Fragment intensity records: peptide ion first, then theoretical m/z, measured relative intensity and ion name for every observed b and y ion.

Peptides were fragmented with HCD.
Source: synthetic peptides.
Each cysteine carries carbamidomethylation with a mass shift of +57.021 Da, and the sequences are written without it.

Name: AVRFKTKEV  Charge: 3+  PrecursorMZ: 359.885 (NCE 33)
```
118.086,58 <y1>
164.111,4 <b3++>
171.113,28 <b2>
247.129,5 <y2>
301.692,5 <b5++>
327.214,90 <b3>
352.216,16 <b6++>
375.224,17 <y3>
416.264,43 <b7++>
454.272,60 <y7++>
474.282,20 <b4>
476.271,23 <y4>
503.806,32 <y8++>
602.377,100 <b5>
703.425,30 <b6>
831.520,10 <b7>
```

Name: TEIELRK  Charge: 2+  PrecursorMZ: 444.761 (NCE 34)
```
147.113,8 <y1>
231.098,54 <b2>
303.214,4 <y2>
329.716,10 <y5++>
344.182,2 <b3>
371.708,1 <b6++>
394.237,3 <y6++>
416.298,37 <y3>
545.341,60 <y4>
658.425,100 <y5>
742.409,2 <b6>
787.467,13 <y6>
```

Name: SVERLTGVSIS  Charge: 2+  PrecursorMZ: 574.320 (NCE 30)
```
106.050,5 <y1>
187.108,21 <b2>
219.134,19 <y2>
306.166,7 <y3>
372.206,4 <b7++>
421.740,5 <b8++>
465.256,18 <b9++>
563.304,6 <y6>
686.383,13 <b6>
743.405,13 <b7>
842.473,65 <b8>
929.505,100 <b9>
961.531,6 <y9>
1042.589,7 <b10>
```

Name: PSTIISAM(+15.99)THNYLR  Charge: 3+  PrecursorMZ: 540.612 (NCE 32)
```
175.119,26 <y1>
185.092,50 <b2>
286.140,33 <b3>
288.203,10 <y2>
351.688,10 <y5++>
399.224,14 <b4>
402.212,10 <y6++>
451.266,14 <y3>
475.729,16 <y7++>
511.248,31 <y8++>
512.308,2 <b5>
528.263,1 <b10++>
554.764,100 <y9++>
565.309,38 <y4>
599.340,1 <b6>
611.306,94 <y10++>
667.848,26 <y11++>
670.377,1 <b7>
702.368,36 <y5>
718.372,23 <y12++>
723.358,1 <b13++>
761.888,26 <y13++>
803.416,37 <y6>
950.451,16 <y7>
1021.488,16 <y8>
1108.520,49 <y9>
1221.604,16 <y10>
1334.688,1 <y11>
```

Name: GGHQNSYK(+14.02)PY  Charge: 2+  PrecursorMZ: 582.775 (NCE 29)
```
252.109,42 <b3>
279.134,94 <y2>
380.168,25 <b4>
421.245,13 <y3>
492.238,12 <b9++>
494.211,7 <b5>
525.754,100 <y8++>
554.265,7 <y9++>
581.243,6 <b6>
584.308,6 <y4>
671.340,19 <y5>
744.306,23 <b7>
785.383,53 <y6>
886.417,21 <b8>
913.441,48 <y7>
```

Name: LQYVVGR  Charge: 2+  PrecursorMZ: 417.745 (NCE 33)
```
175.119,21 <y1>
232.140,9 <y2>
242.150,20 <b2>
331.209,16 <y3>
405.213,2 <b3>
430.277,24 <y4>
593.341,100 <y5>
721.399,14 <y6>
```

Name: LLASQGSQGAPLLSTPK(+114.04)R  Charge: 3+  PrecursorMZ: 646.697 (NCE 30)
```
175.119,8 <y1>
227.175,28 <b2>
257.658,10 <y3++>
298.213,8 <b3>
308.182,2 <y4++>
385.245,3 <b4>
408.240,2 <y6++>
417.257,3 <y2>
513.303,35 <b5>
514.310,65 <y3>
615.357,25 <y4>
702.389,100 <y5>
713.394,2 <y13++>
777.423,3 <y14++>
785.415,5 <b8>
815.473,55 <y6>
820.939,4 <y15++>
842.437,15 <b9>
856.458,4 <y16++>
913.474,25 <b10>
928.557,18 <y7>
1010.527,3 <b11>
1025.610,61 <y8>
1096.647,3 <y9>
1123.611,10 <b12>
1153.669,5 <y10>
```

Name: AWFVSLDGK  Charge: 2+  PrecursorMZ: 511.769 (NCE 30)
```
204.134,11 <y2>
258.124,69 <b2>
319.161,11 <y3>
383.211,1 <y7++>
405.192,9 <b3>
432.245,6 <y4>
476.250,1 <y8++>
519.277,32 <y5>
618.346,33 <y6>
765.414,100 <y7>
951.493,1 <y8>
```

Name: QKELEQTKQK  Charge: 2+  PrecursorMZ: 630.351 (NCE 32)
```
147.113,31 <y1>
257.161,40 <b2>
275.171,38 <y2>
386.203,23 <b3>
403.266,21 <y3>
504.314,31 <y4>
566.322,17 <y9++>
632.373,27 <y5>
761.415,59 <y6>
874.499,46 <y7>
985.531,25 <b8>
1003.542,100 <y8>
```